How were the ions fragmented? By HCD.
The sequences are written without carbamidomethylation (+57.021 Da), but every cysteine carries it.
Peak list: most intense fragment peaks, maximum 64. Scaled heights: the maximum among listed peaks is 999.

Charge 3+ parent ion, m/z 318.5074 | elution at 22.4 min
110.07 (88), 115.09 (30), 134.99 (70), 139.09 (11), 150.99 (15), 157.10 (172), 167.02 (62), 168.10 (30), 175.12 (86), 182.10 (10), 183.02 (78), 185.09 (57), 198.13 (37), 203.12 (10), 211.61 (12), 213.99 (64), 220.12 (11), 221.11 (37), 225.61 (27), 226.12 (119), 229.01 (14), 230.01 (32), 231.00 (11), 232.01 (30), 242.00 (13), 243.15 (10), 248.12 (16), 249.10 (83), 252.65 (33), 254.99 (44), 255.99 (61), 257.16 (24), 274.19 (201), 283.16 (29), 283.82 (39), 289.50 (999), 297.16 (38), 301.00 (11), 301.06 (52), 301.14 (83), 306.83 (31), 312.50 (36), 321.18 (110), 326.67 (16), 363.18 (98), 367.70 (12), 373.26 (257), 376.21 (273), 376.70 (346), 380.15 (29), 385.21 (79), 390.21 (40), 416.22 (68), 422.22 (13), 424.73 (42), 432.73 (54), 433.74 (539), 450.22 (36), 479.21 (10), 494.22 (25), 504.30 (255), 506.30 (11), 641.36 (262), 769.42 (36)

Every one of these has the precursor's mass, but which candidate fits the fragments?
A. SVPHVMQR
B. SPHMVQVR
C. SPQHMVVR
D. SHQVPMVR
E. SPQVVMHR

Final answer: C, SPQHMVVR.

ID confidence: high
Fragment assignments: y1 +R 175.12; y2 +V 274.19; y3 +V 373.26; y4 +M 504.30; y4 2+ 252.65; y5 +H 641.36; y5 2+ 321.18; y6 +Q 769.42; y6 2+ 385.21; y7 2+ +P 433.74; y7 3+ 289.50; b2 +SP 185.09; b4 +QH 450.22; b4 2+ 225.61; y2-NH3 257.16; y6-NH3 2+ 376.70; a2 157.10; a4 422.22; prec-H2O 3+ 312.50; PQ-CO internal 198.13; PQ internal 226.12; PQH internal 363.18; PQHM internal 494.22; H immonium 110.07